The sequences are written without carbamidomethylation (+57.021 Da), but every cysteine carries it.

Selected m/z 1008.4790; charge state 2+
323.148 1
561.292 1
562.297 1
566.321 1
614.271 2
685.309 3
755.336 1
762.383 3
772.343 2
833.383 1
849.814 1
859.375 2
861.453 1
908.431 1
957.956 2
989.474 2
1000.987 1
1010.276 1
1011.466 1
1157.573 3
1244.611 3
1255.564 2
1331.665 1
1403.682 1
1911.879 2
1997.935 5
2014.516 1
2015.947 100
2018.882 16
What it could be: {"EAGEQVASSPAEVAEK(+72.02)ADR": "35%"}
Peak identities: 2015.947 = p, 1157.573 = y10, 1244.611 = y11, 685.309 = b7, 614.271 = b6, 772.343 = b8, 859.375 = b9, 1255.564 = b13, 989.474 = y8, 908.431 = y17++, 561.292 = y4

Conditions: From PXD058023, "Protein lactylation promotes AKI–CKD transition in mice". The sample was sourced from Mus musculus. Experimental condition: material: kidney. The peptides result from digestion with trypsin. The mass spectrometer was timsTOF Pro. Where isotope peaks gave a fragment's charge, it was converted to its singly charged m/z.